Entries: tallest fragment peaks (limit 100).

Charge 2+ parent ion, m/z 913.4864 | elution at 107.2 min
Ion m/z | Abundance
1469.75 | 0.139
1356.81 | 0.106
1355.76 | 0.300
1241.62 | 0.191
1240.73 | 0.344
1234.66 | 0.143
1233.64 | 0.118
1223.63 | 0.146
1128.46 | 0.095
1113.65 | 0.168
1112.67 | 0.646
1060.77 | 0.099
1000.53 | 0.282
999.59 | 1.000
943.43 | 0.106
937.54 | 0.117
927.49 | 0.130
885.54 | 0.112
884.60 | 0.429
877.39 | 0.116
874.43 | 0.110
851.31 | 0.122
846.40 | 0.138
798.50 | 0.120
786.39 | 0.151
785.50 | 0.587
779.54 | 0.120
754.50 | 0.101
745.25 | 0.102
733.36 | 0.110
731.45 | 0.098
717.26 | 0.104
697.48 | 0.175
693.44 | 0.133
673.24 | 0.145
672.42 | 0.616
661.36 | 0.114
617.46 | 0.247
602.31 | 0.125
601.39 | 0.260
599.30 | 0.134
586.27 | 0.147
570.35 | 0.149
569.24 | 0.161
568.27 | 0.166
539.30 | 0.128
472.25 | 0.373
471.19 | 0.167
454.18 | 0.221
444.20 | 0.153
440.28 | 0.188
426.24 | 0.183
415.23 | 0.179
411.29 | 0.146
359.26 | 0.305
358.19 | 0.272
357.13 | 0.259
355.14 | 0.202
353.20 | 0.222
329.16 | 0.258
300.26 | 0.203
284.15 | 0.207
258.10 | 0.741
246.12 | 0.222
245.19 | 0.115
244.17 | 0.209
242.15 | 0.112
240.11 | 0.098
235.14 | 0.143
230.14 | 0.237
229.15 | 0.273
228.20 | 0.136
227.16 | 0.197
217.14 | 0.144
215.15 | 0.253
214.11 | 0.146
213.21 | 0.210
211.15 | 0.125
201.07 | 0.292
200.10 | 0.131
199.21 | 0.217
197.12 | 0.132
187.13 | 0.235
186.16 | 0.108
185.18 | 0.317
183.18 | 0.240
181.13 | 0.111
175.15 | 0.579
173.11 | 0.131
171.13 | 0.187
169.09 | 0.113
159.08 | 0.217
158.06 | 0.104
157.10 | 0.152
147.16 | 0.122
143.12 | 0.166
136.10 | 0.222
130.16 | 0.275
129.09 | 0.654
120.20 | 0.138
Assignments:
  175.15 y1 +R
  246.12 y2 +A
  359.26 y3 +L
  472.25 y4 +I
  601.39 y5 +E
  672.42 y6 +A
  785.50 y7 +I
  884.60 y8 +V
  999.59 y9 +D
  1112.67 y10 +L
  1240.73 y11 +Q
  1355.76 y12 +D
  1469.75 y13 +N
  129.09 b2 +GA
  258.10 b3 +E
  357.13 b4 +V
  471.19 b5 +N
  586.27 b6 +D
  157.10 y1-H2O
  229.15 y2-NH3
  240.11 b3-H2O
  454.18 b5-NH3
  568.27 b6-H2O
  329.16 a4
  602.31 y5 M+1
  673.24 y6 M+1
  786.39 y7 M+1
  885.54 y8 M+1
  1000.53 y9 M+1
  1113.65 y10 M+1
  1241.62 y11 M+1
  1356.81 y12 M+1
Rank 1: GAEVNDQLDVIAEILAR
How sure: secure
Modified residues: none; Precursor error: +0.1 ppm; Intensity explained: 48%; Cleavages seen: 15 of 16; Order taken from the database: G1-A2

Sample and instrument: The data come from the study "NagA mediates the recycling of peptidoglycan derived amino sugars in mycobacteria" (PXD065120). Source species: Mycolicibacterium smegmatis. Experimental condition: material: whole cells; medium: Middlebrook 7H9; time: mid-exponential phase (OD600 0.8); genotype: nagA deletion mutant. Digested with trypsin. Measurements were performed with Orbitrap Fusion as the instrument. The fragment scans are low resolution (about ±0.5 m/z).